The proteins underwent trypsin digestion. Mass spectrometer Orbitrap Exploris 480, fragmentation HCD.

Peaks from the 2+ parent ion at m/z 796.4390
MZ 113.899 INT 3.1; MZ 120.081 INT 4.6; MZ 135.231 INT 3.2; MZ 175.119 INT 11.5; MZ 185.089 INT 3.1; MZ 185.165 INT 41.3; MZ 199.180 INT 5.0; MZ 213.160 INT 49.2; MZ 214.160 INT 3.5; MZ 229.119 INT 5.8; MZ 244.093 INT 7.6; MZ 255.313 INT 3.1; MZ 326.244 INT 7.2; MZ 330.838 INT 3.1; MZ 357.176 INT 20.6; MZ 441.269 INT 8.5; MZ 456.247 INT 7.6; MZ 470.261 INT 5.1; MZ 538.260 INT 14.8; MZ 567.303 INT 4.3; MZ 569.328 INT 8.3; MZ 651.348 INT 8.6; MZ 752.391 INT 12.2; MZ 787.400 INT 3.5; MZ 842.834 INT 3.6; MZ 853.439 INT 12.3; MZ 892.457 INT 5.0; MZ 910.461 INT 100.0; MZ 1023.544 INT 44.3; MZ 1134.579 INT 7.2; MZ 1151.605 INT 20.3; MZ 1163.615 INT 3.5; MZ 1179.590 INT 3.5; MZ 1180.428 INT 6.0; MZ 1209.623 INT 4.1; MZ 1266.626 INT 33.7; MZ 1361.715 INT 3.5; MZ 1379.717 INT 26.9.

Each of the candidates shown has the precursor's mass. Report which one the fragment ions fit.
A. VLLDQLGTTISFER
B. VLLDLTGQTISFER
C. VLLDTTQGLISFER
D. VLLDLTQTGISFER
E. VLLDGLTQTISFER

Final answer: A, VLLDQLGTTISFER.

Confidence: 99%
Fragment ions:
Imm-F: 120.081
y1: 175.119
a2: 185.165
b2: 213.160
int(LD): 229.119
int(DQ): 244.093
b3: 326.244
int(LDQ): 357.176
b4: 441.269
int(LLDQ): 470.261
y4: 538.260
y10-H2O^2: 567.303
b5: 569.328
y5: 651.348
y6: 752.391
y7: 853.439
y8-H2O: 892.457
y8: 910.461
y9: 1023.544
y10-NH3: 1134.579
y10: 1151.605
y11: 1266.626
y12-H2O: 1361.715
y12: 1379.717